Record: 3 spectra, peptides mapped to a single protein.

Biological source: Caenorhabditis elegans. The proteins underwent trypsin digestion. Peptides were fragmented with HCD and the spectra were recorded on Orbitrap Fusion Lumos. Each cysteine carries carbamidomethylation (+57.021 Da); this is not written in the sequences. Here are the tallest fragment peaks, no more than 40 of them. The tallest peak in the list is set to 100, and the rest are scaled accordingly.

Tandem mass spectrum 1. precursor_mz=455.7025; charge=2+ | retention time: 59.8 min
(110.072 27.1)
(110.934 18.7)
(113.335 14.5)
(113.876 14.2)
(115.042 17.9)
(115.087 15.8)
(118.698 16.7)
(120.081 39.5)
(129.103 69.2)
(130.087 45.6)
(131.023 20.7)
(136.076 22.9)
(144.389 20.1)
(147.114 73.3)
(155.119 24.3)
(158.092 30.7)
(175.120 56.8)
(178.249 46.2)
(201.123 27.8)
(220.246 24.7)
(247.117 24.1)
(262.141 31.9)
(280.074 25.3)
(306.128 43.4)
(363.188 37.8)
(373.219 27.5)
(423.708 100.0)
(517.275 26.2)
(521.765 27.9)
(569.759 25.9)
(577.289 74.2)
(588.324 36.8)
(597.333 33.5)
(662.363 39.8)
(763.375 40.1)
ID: M(+15.99)WDVTDK
Est. probability: 0.99
Identified fragments: 423.71: p-CH4SO++, 577.29: y5, 147.11: y1, 129.10: y1-H2O, 130.09: y1-NH3, 306.13: a2, 763.38: y6, 363.19: y3, 262.14: y2

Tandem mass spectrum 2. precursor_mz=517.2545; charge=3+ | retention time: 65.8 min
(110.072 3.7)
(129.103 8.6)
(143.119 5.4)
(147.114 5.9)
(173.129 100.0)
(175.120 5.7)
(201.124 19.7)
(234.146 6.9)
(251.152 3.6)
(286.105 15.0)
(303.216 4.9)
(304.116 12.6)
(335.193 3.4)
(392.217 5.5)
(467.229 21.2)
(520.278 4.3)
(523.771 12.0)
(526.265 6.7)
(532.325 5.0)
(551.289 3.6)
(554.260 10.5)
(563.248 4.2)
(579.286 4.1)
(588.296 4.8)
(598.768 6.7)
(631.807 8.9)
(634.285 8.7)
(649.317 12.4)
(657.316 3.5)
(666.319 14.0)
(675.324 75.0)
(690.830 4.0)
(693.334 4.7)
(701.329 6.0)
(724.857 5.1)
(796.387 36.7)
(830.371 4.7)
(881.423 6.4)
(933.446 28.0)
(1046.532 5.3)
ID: TVSSELHFEQGTSK
Est. probability: 0.99
Identified fragments: 173.13: a2, 675.32: y12++, 796.39: y7, 933.45: y8, 467.23: y8++, 201.12: b2, 286.11: internal SSE-H2O, 666.32: y12-H2O++, 304.12: internal SSE, 649.32: y6, 523.77: y9++, 631.81: y11++, 129.10: y1-H2O, 234.15: y2, 147.11: y1, 392.22: y4, 1046.53: y9, 724.86: y13++, 588.30: y10++, 520.28: y5, 579.29: y10-H2O++, 110.07: immonium H, 251.15: internal LH, 335.19: y3

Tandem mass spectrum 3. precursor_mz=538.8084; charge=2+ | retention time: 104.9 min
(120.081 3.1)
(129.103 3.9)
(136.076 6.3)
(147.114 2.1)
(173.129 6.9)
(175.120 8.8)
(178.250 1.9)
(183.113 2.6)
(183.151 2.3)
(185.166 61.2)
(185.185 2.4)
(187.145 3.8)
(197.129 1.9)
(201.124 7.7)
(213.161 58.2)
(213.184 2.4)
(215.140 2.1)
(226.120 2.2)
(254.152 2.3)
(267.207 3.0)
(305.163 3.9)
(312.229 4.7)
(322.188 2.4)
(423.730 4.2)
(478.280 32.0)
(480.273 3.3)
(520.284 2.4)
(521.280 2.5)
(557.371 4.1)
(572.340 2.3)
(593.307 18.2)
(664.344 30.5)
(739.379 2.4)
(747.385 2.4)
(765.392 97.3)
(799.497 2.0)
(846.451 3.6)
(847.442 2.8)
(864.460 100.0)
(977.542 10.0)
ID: VLVTADGVFR
Est. probability: 0.99
Identified fragments: 864.46: y8, 765.39: y7, 185.17: a2, 213.16: b2, 478.28: y4, 664.34: y6, 593.31: y5, 977.54: y9, 175.12: y1, 201.12: internal VT, 173.13: internal VT-CO, 312.23: b3, 423.73: y8-H2O++, 305.16: y2-NH3, 846.45: y8-H2O, 480.27: y9-H2O++, 120.08: immonium F, 847.44: y8-NH3, 183.11: internal VT-H2O, 322.19: y2, 747.39: y7-H2O

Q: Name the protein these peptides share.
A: Acetyl-coenzyme A synthetase (acs-19, Q18496).

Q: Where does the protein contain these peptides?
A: TVSSELHFEQGTSK (57-70), VLVTADGVFR (201-210), MWDVTDK (373-379).

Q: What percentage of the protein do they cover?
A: The covered part amounts to 31 of 680 residues (5%).